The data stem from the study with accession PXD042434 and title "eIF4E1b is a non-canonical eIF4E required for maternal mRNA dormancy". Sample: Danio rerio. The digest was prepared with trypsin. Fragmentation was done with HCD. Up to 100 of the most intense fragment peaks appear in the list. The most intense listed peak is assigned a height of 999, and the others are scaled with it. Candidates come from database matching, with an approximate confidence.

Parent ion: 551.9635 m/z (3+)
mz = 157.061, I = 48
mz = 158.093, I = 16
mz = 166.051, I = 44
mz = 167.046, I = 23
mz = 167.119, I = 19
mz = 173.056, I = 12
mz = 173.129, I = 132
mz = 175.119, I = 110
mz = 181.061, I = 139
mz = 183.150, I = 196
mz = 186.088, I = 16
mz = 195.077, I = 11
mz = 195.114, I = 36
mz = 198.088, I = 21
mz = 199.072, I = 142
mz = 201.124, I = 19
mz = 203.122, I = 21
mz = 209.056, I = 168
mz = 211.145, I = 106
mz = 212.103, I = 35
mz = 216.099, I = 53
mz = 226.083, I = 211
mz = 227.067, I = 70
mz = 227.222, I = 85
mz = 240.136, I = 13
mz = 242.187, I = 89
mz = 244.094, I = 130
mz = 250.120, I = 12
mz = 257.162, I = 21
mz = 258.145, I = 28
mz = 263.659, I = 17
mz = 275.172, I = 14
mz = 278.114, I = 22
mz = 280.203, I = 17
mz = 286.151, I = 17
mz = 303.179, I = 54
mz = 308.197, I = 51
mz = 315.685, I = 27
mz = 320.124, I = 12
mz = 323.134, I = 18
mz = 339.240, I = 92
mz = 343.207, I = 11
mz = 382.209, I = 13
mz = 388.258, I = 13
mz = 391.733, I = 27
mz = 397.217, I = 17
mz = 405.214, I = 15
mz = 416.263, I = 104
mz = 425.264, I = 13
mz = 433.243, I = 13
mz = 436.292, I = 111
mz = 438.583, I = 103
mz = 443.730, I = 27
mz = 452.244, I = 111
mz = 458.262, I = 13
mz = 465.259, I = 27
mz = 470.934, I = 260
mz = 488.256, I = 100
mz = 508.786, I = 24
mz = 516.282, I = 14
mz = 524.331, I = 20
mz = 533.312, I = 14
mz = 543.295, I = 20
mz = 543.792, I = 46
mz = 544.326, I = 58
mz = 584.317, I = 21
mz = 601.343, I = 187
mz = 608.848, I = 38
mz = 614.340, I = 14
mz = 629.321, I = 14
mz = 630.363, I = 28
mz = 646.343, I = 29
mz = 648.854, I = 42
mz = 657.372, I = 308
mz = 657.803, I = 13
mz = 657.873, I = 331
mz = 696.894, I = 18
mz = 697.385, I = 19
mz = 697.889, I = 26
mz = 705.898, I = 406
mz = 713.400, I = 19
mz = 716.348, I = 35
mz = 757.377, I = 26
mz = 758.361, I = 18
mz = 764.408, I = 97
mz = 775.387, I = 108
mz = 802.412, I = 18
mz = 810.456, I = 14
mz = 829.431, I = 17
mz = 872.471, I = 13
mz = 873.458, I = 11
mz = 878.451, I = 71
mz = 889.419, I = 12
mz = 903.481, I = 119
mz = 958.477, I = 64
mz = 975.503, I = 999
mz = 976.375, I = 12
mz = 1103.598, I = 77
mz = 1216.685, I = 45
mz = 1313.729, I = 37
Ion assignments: y1-NH3 = 158.093, internal PP-CO = 167.119, y1 = 175.119, internal PL-CO = 183.150, internal GQ = 186.088, internal PP = 195.114, internal PL = 211.145, internal NP = 212.103, a2 = 216.099, b2-H2O = 226.083, b2-NH3 = 227.067, internal LK = 242.187, b2 = 244.094, internal NY-CO = 250.120, internal NY = 278.114, y2-NH3 = 286.151, y2 = 303.179, internal PPL = 308.197, b3-H2O = 323.134, internal PLK = 339.240, y3 = 416.263, internal PPLK = 436.292, y11 3+ = 438.583, y12 3+ = 470.934, y8 2+ = 488.256, y9-NH3 2+ = 543.792, y4 = 544.326, y5-NH3 = 584.317, y5 = 601.343, y10 2+ = 608.848, y11-NH3 2+ = 648.854, y11 2+ = 657.372, y11 2+ isotope = 657.873, y12-NH3 2+ = 697.385, y12-NH3 2+ isotope = 697.889, y12 2+ = 705.898, internal PLKPNY = 713.400, y6 = 764.408, b8-H2O = 872.471, y7 = 878.451, y8-NH3 = 958.477, y8 = 975.503, y9 = 1103.598, y10 = 1216.685, y11 = 1313.729
What it could be:
1. ENPPLKPNYGQLQR, 99%
Mods: none
Error: +3.2 ppm
Explained intensity: 72%
Bonds covered: 12 of 13
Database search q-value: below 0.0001
Organism: Danio rerio
Residues whose order the peaks leave open: E1-N2